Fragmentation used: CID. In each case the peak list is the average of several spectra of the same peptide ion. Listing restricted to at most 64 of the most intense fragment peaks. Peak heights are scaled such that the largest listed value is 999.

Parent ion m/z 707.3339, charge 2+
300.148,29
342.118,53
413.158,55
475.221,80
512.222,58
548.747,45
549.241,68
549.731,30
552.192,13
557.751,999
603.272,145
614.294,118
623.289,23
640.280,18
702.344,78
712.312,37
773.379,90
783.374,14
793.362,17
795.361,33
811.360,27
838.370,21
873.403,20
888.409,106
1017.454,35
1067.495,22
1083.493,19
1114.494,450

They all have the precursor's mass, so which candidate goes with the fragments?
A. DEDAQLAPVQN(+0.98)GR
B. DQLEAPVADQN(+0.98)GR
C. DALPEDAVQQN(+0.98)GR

Candidate C.

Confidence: fairly confident, 95%
Interpreted peaks:
557.75 y10++
1114.49 y10
603.27 y5
614.29 y11++
888.41 y8
773.38 y7
475.22 y4
702.34 y6
549.24 y10-NH3++
512.22 int PEDAV
413.16 int PEDA
548.75 y10-H2O++
712.31 b7
1017.45 y9
300.15 b3
811.36 b8
1067.50 b10
640.28 int PEDAVQ
793.36 b8-H2O
783.37 a8